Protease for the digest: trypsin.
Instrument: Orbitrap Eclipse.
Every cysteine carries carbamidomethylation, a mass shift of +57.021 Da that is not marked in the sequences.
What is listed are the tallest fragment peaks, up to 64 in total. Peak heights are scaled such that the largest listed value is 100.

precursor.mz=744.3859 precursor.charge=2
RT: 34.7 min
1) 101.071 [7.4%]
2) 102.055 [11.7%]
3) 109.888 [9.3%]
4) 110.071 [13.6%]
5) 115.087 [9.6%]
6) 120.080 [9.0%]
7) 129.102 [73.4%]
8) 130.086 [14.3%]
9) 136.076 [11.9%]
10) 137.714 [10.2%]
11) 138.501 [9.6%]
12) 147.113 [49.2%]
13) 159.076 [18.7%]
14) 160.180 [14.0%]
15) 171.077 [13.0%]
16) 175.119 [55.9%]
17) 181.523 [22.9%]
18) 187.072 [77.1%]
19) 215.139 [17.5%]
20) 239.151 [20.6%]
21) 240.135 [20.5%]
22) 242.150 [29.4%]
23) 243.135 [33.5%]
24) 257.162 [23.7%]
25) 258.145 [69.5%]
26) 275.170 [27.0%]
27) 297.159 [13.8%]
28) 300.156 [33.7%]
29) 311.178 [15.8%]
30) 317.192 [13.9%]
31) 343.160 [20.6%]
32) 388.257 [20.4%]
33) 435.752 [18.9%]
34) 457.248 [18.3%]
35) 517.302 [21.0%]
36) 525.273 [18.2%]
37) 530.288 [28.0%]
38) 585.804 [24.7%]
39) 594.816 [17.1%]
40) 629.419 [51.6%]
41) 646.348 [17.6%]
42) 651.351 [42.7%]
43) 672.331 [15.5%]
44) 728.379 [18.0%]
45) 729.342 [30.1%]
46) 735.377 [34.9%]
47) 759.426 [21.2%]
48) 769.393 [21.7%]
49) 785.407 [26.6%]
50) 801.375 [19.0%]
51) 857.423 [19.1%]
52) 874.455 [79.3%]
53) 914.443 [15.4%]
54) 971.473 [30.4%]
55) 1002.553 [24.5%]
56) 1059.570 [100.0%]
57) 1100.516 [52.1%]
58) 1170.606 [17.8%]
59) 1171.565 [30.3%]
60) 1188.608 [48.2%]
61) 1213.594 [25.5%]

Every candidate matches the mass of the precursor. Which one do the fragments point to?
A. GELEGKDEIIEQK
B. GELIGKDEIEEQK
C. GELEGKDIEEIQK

C, GELEGKDIEEIQK. b and y ions matched in the spectrum: 16 for A, 9 for B and 19 for C.

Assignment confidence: 0.99
Peak annotations: 101.071 is imm Q | 102.055 is imm E | 129.102 is y_1-H2O+ | 130.086 is y_1-NH3+ | 147.113 is y_1+ | 159.076 is a_2+ | 187.072 is b_2+ | 215.139 is int(EL-CO) | 242.150 is int(IQ) | 243.135 is int(EL) | 257.162 is y_2-H2O+ | 258.145 is y_2-NH3+ | 275.170 is y_2+ | 300.156 is b_3+ | 388.257 is y_3+ | 517.302 is y_4+ | 530.288 is y_9++ | 585.804 is y_10-H2O++ | 594.816 is y_10++ | 646.348 is y_5+ | 651.351 is y_11++ | 729.342 is b_7+ | 735.377 is p-H2O++ | 759.426 is y_6+ | 857.423 is y_7-NH3+ | 874.455 is y_7+ | 971.473 is b_9+ | 1002.553 is y_8+ | 1059.570 is y_9+ | 1100.516 is b_10+ | 1170.606 is y_10-H2O+ | 1188.608 is y_10+ | 1213.594 is b_11+